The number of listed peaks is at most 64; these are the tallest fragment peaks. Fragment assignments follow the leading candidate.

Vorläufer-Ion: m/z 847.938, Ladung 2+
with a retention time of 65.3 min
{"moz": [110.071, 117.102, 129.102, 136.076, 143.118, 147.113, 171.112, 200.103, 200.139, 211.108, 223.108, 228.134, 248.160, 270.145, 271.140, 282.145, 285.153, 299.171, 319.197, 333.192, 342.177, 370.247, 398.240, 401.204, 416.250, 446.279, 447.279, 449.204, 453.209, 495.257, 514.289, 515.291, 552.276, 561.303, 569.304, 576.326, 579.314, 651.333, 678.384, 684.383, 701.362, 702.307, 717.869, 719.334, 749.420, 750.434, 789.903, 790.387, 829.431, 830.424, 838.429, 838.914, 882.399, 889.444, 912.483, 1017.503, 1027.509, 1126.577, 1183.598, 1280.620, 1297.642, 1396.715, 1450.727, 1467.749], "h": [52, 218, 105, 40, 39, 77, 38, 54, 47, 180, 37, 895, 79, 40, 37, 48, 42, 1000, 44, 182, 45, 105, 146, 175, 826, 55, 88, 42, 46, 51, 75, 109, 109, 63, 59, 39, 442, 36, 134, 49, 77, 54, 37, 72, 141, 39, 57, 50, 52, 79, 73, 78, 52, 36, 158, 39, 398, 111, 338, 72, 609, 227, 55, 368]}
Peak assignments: y(1) +K at 147.11; y(2) +T at 248.16; y(3) +A at 319.20; y(4) +P at 416.25; y(5) +Y at 579.31; y(6) +V at 678.38; y(7) +A at 749.42; y(8) +Y at 912.48; y(9) +D at 1027.51; y(10) +V at 1126.58; y(11) +G at 1183.60; y(12) +N at 1297.64; y(13) +V at 1396.72; y(14) +A at 1467.75; b(2) +VQ at 228.13; b(3) +A at 299.17; b(4) +V at 398.24; b(6) +NG at 569.30; b(10) at 1017.50; y(1)-H2O at 129.10; y(5)-H2O at 561.30; y(12)-NH3 at 1280.62; y(14)-NH3 at 1450.73; b(2)-NH3 at 211.11; b(3)-NH3 at 282.15; b(5)-NH3 at 495.26; b(6)-NH3 at 552.28; a(2) at 200.14; a(4) at 370.25; int(AV-CO) at 143.12; int(AV) at 171.11; int(QA) at 200.10; int(PAT) at 270.15; int(VNG) at 271.14; int(AVN) at 285.15; int(AVNG) at 342.18; int(VDYA) at 449.20; imm(Y) at 136.08
Proposed peptides:
- VQAVNGVDYAVYPATK - firm
Elemental formula: C77H119N19O24 | Explained intensity: 79% | From protein: Ion-translocating oxidoreductase complex subunit G (rnfG, A0A3E4KRL9) | Protein's organism: Bacteroides intestinalis | Measured neutral mass: 1693.861 Da

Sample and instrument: Digestion: trypsin. Mass spectrometer: Orbitrap Exploris 480. Fragmentation method: HCD.